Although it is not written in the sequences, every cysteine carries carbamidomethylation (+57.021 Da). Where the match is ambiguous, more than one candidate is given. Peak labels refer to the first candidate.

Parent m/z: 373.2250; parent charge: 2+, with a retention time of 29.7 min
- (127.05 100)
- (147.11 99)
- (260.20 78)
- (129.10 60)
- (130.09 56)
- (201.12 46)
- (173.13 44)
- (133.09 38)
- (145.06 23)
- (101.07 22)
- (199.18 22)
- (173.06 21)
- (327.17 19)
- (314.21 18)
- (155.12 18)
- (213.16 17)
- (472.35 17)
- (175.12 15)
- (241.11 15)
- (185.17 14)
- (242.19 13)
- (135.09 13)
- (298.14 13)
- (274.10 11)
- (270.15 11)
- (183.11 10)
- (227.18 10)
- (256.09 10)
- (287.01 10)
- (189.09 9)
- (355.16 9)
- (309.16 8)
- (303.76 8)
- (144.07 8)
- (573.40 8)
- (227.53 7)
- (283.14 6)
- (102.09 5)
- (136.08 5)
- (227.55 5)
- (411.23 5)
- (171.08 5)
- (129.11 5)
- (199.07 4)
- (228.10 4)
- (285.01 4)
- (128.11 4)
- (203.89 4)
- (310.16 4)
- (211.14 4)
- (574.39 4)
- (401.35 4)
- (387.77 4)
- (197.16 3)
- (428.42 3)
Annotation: 129.10 y1-H2O, 130.09 y1-NH3, 145.06 a2, 147.11 y1, 173.06 b2, 242.19 y2-H2O, 256.09 b3-H2O, 260.20 y2, 274.10 b3, 314.21 internal-TVI, 355.16 b4-H2O, 472.35 y4, 573.40 y5
Peptide call: GDTVILK
Estimated probability: 90%
PTMs: none
Theoretical neutral mass: 744.4382 Da
Error: -3.6 ppm
Bonds covered: 4 of 6
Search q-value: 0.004
Measured neutral mass: 744.435 Da

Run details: The specimen is from Drosophila melanogaster. Experimental condition: extract: affinity pull-down. Protease: trypsin. The peptide ions were fragmented by HCD; the mass spectrometer was Q Exactive.